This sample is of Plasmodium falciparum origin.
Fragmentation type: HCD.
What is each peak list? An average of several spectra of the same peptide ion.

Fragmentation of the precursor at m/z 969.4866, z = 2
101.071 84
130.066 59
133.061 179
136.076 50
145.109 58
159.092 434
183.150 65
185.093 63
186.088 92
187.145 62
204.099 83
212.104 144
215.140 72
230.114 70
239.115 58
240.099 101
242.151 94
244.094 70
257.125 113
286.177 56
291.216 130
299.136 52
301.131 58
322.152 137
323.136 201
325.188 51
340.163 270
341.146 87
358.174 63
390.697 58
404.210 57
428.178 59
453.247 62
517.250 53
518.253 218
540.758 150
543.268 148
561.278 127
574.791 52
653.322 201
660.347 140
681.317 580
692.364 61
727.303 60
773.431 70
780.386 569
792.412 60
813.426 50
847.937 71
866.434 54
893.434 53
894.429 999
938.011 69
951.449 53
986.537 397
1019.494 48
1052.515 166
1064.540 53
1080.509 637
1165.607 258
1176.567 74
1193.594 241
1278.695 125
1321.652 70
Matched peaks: y(1) at 133.061, y(2) at 204.099, b(2) at 404.210, b(3) at 518.253, b(4) at 681.317, b(5) at 780.386, b(6) at 894.429, b(7) at 1080.509, b(8) at 1193.594, b(9) at 1321.652, y(2)-H2O at 186.088, y(3)-H2O at 257.125, b(8)-NH3 at 1176.567, a(4) at 653.322, a(6) at 866.434, a(7) at 1052.515, a(8) at 1165.607, internal TI-CO at 187.145, internal QT-H2O at 212.104, internal TI at 215.140, internal QT at 230.114, internal IQ at 242.151, internal TIA at 286.177, internal NW at 301.131, internal QQT-H2O at 340.163, internal QQT at 358.174, Q immonium at 101.071, Y immonium at 136.076, W immonium at 159.092, tag ion at 145.109
Ranked matches:
* (+144.10)-VC(+57.02)NYVNWIQQTIAAN, probability 99%
Theoretical neutral mass: 1936.9587 Da; Bond coverage: 10 of 14